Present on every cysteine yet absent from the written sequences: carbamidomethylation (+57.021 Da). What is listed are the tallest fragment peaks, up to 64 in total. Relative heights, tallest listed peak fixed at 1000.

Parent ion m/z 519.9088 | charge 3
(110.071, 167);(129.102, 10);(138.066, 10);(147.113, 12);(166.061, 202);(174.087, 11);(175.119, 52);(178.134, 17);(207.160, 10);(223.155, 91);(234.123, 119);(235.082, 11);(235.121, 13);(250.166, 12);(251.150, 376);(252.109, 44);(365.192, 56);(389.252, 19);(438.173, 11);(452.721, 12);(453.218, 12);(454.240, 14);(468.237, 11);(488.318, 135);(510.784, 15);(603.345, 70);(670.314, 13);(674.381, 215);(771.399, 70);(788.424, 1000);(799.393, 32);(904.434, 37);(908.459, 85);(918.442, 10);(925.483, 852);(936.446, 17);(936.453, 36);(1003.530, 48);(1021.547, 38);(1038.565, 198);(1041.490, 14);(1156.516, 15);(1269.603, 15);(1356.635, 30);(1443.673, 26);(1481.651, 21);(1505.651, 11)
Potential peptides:
1) NSSLDHPHCLSYK [90%]
Modifications: only the fixed ones
Elemental formula: C66H100N20O22S
Intensity explained: 8%
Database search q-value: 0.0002
Neutral mass: 1556.705 Da
Residues the ladder does not order: P7-Y12
Assigned peaks:
(110.071, 167) [immonium H];(129.102, 10) [y(1)-H2O];(138.066, 10) [n/a];(147.113, 12) [y(1)];(166.061, 202) [n/a];(174.087, 11) [a(2)];(175.119, 52) [n/a];(178.134, 17) [n/a];(207.160, 10) [n/a];(223.155, 91) [n/a];(234.123, 119) [n/a];(235.082, 11) [n/a];(235.121, 13) [n/a];(250.166, 12) [n/a];(251.150, 376) [n/a];(252.109, 44) [n/a];(365.192, 56) [n/a];(389.252, 19) [n/a];(438.173, 11) [n/a];(452.721, 12) [y(7)²⁺];(453.218, 12) [n/a];(454.240, 14) [n/a];(468.237, 11) [n/a];(488.318, 135) [n/a];(510.784, 15) [n/a];(603.345, 70) [n/a];(670.314, 13) [n/a];(674.381, 215) [n/a];(771.399, 70) [n/a];(788.424, 1000) [n/a];(799.393, 32) [n/a];(904.434, 37) [y(7)];(908.459, 85) [n/a];(918.442, 10) [n/a];(925.483, 852) [n/a];(936.446, 17) [n/a];(936.453, 36) [n/a];(1003.530, 48) [n/a];(1021.547, 38) [n/a];(1038.565, 198) [n/a];(1041.490, 14) [y(8)];(1156.516, 15) [y(9)];(1269.603, 15) [y(10)];(1356.635, 30) [y(11)];(1443.673, 26) [y(12)];(1481.651, 21) [n/a];(1505.651, 11) [n/a]

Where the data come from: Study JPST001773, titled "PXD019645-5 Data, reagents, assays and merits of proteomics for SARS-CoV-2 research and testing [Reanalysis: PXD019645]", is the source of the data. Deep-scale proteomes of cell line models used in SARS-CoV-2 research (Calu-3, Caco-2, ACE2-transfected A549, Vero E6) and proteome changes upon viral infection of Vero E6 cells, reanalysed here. The digestion used trypsin. Acquisition instrument: Orbitrap Fusion Lumos.